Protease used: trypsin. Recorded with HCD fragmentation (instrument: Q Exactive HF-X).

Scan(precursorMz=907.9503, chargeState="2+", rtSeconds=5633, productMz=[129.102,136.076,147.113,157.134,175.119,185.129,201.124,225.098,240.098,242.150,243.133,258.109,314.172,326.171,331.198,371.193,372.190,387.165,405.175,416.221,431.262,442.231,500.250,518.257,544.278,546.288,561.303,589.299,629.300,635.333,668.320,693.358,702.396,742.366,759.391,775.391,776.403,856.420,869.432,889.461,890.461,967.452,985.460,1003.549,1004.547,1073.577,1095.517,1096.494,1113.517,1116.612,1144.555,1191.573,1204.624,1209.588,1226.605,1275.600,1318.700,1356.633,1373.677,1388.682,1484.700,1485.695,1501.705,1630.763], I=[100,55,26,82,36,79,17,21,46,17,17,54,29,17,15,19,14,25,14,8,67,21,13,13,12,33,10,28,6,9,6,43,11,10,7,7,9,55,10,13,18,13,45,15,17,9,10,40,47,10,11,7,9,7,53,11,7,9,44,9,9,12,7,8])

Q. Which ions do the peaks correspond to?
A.
- 147.113: y1
- 431.262: y4
- 546.288: y5
- 693.358: y6
- 856.420: y7
- 985.460: y8
- 1113.517: y9
- 1226.605: y10
- 1373.677: y11
- 1630.763: y13
- 185.129: b2
- 314.172: b3
- 442.231: b4
- 589.299: b5
- 129.102: y1-H2O
- 967.452: y8-H2O
- 1095.517: y9-H2O
- 1096.494: y9-NH3
- 1209.588: y10-NH3
- 1484.700: y12-NH3
- 742.366: y12-H2O²⁺
- 157.134: a2
- 561.303: a5
- 240.098: EQ-H2O internal
- 242.150: LQ internal
- 243.133: LE internal
- 258.109: EQ internal
- 371.193: LEQ internal
- 387.165: EQF-H2O internal
- 405.175: EQF internal
- 136.076: Imm-Y
- 1485.695: y12-NH3 iso1

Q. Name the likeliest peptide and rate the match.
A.
  ALEQFLQEYFDGNLK	near certain

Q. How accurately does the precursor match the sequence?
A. The error is -1.4 ppm relative to the theoretical m/z of 907.9516.

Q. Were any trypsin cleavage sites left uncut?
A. None.